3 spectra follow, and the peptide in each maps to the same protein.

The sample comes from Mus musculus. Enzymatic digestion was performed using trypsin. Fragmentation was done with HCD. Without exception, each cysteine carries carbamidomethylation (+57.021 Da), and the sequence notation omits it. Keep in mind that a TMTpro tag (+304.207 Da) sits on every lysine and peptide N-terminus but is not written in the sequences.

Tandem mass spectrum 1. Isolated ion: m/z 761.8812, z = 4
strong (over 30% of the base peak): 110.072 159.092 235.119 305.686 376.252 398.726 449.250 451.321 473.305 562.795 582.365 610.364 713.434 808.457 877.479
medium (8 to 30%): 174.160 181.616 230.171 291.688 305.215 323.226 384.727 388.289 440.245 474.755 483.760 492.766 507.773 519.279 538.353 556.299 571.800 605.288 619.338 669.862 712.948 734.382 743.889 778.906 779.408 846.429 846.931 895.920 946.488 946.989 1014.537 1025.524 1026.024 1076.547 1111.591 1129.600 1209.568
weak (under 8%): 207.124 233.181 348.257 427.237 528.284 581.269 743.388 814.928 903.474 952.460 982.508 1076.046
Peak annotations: {"imm. H": 110.07, "imm. W": 159.09, "int(PH-CO)": 207.12, "int(PH)": 235.12, "tag ion": 305.22, "b3^2+": 305.69, "a1": 348.26, "b1": 376.25, "b4^2+": 398.73, "b5-H2O^2+": 440.25, "b5^2+": 449.25, "y1": 451.32, "b2": 473.31, "b6-H2O^2+": 483.76, "b6^2+": 492.77, "y6-H3PO4^2+": 507.77, "b7-H2O^2+": 519.28, "b7^2+": 528.28, "y7-H3PO4^2+": 556.30, "b8-H2O^2+": 562.80, "b8^2+": 571.80, "y2": 582.37, "y7^2+": 605.29, "b3": 610.36, "b9-H2O^2+": 619.34, "b10-H2O^2+": 669.86, "b11-H2O^2+": 734.38, "b11^2+": 743.39, "b11^2+ isotope": 743.89, "b12^2+": 778.91, "b12^2+ isotope": 779.41, "y4": 808.46, "y13-H3PO4^2+": 846.43, "y13-H3PO4^2+ isotope": 846.93, "y5-H3PO4": 877.48, "y15-H3PO4^2+": 946.49, "y15-H3PO4^2+ isotope": 946.99, "y6-H3PO4": 1014.54, "y17-H3PO4^2+": 1025.52, "y17-H3PO4^2+ isotope": 1026.02, "y18-H3PO4^2+": 1076.05, "y18-H3PO4^2+ isotope": 1076.55, "y7-H3PO4": 1111.59, "y7": 1209.57}
Possible identities:
  APHWTSASLTEAAAHPHS(ph)PEMK, probability 99%

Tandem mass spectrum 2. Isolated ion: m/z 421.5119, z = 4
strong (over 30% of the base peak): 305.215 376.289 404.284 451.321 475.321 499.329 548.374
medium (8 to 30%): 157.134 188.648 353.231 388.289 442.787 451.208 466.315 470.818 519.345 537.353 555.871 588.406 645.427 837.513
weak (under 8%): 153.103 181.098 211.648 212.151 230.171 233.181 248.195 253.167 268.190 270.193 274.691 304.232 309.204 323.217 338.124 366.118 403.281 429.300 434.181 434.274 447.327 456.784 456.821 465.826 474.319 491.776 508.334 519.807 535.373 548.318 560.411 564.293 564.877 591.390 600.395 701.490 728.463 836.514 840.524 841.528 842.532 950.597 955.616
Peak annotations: {"int(IR)": 270.19, "y2^2+": 274.69, "tag ion": 305.22, "y3^2+": 323.22, "int(RT(ph))": 338.12, "a1": 376.29, "b1": 404.28, "b5^2+": 429.30, "y5-H3PO4^2+": 442.79, "a2": 447.33, "int(IRT(ph))": 451.21, "y1": 451.32, "b6-H3PO4^2+": 470.82, "b2": 475.32, "y5^2+": 491.78, "y6-H3PO4^2+": 499.33, "b7-H3PO4^2+": 519.35, "b6^2+": 519.81, "y6^2+": 548.32, "y2": 548.37, "y7-H3PO4^2+": 555.87, "a3": 560.41, "int(IIRT(ph))": 564.29, "b3": 588.41, "y8-H3PO4^2+": 591.39, "y3": 645.43, "b4": 701.49, "y4-H3PO4": 728.46}
Possible identities:
  VAIIRT(ph)PPK, probability 99%

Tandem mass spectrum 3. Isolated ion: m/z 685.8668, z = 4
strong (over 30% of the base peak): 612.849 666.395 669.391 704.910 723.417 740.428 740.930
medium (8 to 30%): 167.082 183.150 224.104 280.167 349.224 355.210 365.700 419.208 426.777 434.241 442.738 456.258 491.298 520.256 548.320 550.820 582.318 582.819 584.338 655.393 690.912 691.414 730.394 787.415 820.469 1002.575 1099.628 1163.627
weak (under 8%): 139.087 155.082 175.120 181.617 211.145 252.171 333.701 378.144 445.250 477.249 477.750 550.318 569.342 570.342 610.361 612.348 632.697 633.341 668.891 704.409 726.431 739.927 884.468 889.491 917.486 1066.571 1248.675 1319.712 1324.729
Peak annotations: {"int(PG)": 155.08, "y1": 175.12, "int(PI-CO)": 183.15, "int(PI)": 211.15, "y6-CH4SO^2+": 333.70, "y3-CH4SO": 355.21, "y6^2+": 365.70, "int(PIS(ph))": 378.14, "y3": 419.21, "b2^2+": 426.78, "y8^2+": 442.74, "y4-CH4SO": 456.26, "y9-H3PO4^2+": 477.25, "y9-H3PO4^2+ isotope": 477.75, "b3^2+": 491.30, "y4": 520.26, "y5-CH4SO": 569.34, "y11-H3PO4^2+": 582.32, "y11-H3PO4^2+ isotope": 582.82, "b4^2+": 584.34, "b5^2+": 612.85, "y5": 633.34, "y6-CH4SO": 666.40, "b6^2+": 669.39, "b7^2+": 704.91, "y7-CH4SO": 723.42, "y6": 730.39, "b8^2+": 740.43, "b8^2+ isotope": 740.93, "y7": 787.42, "y8-CH4SO": 820.47, "y8": 884.47, "y10-H3PO4": 1066.57, "y11-H3PO4": 1163.63}
Possible identities:
  KDEWGLAAPIS(ph)PGPLTPM(ox)R, probability 99%

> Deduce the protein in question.
Microtubule-associated protein 2 (Map2, P20357).